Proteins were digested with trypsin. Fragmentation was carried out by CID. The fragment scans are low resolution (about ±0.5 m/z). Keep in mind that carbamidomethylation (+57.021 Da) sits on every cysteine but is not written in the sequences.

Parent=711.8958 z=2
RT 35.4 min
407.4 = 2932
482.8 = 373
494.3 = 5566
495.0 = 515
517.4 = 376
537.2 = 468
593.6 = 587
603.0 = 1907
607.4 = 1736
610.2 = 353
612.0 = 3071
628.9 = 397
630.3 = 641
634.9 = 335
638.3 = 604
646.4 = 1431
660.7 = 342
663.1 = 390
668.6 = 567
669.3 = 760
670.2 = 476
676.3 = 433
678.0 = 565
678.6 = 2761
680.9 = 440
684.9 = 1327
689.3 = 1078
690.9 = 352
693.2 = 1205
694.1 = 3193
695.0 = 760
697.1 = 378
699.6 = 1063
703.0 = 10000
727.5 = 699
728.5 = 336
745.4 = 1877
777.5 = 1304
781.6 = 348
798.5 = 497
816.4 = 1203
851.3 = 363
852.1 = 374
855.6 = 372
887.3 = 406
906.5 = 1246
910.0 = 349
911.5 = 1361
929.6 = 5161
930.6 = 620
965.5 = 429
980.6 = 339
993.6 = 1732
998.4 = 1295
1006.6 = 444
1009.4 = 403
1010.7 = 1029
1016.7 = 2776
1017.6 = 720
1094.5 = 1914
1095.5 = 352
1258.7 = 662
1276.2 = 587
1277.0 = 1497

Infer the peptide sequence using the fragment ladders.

Precursor neutral mass is 1421.777 Da (m/z 711.8958, charge state 2+).

y ions in order from the C-terminus, measured from water plus a proton (19.018):
y 407.4: +388.4 = a gap of unknown composition
y 494.3: +86.9 = S
y 607.4: +113.1 = L/I
y 678.6: +71.2 = A
y 777.5: +98.9 = V
y 906.5: +129.0 = E
y 993.6: +87.1 = S
y 1094.5: +100.9 = T
From the final y ion to the full peptide (MH+): 328.3 = a gap of unknown composition

The b series is read from the N-terminus and starts from a proton (1.007):
b 517.4: +516.4 = a gap of unknown composition
b 646.4: +129.0 = E
b 745.4: +99.0 = V
b 816.4: +71.0 = A
b 929.6: +113.2 = L/I
b 1016.7: +87.1 = S
b 1277.0: +260.3 = possibly E + M, or F + L/I, or L/I + M(+15.99), or P + Y
Step from the last b ion to MH+ less water: 127.8 = K/Q

Partial sequence: [328.3]TSEVALS[260.3](K/Q). Any L could be I.

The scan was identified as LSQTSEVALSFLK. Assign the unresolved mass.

328.3: LSQ, 328.175 by calculation
260.3: FL, 260.152 by calculation
Its calculated mass is 1421.777 Da, and the precursor gives 1421.777.

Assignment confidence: secure
Identified fragments: precursor-H2O++ 703.0, y4+ 494.3, b9+ 929.6, y11++ 612.0, y3+ 407.4, b10+ 1016.7, y6+ 678.6, y10+ 1094.5, y11-H2O++ 603.0, b7+ 745.4, y5+ 607.4, y9+ 993.6, b12+ 1277.0, b6+ 646.4, b9-H2O+ 911.5, y7+ 777.5, b10-H2O+ 998.4, y8+ 906.5, b8+ 816.4, b10+ isotope 1017.6, b7-H2O+ 727.5, b12-H2O+ 1258.7, b9+ isotope 930.6, b8-H2O+ 798.5, b5+ 517.4, y10+ isotope 1095.5